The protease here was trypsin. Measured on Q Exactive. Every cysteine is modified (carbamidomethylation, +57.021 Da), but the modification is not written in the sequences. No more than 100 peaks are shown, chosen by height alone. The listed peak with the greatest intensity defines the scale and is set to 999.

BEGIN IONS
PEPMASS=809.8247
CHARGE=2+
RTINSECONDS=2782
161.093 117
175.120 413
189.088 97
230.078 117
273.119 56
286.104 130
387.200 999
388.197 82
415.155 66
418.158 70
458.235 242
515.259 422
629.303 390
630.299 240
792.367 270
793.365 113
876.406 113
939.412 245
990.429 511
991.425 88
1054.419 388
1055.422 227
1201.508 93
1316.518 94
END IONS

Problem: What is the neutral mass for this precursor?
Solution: First m/z − 1.00728, then × 2: 1617.635 Da.

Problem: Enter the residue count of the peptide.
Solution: 14 amino acid residues.

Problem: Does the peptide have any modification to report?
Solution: Yes, it has oxidation on M7.

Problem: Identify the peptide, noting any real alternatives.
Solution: {"TSDNFDM[Oxidation]YNGAPDR": "99%"}

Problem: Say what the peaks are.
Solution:
y1	175.120
y3	387.200
y4	458.235
y5	515.259
y6	629.303
y7	792.367
y8	939.412
y9	1054.419
y10	1201.508
b2	189.088
b4	418.158
y2-NH3	273.119
y9-CH4SO	990.429
b3-H2O	286.104
a2	161.093
internal DN	230.078
y7 M+1	793.365
y9-CH4SO M+1	991.425
y9 M+1	1055.422

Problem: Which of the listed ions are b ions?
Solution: b2 and b4.

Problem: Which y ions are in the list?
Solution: y1, y3, y4, y5, y6, y7, y8, y9 and y10.

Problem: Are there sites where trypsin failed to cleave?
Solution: Missed sites: 0.

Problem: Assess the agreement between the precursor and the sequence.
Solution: Compared with the calculated m/z (809.8256), the error amounts to -1.1 ppm.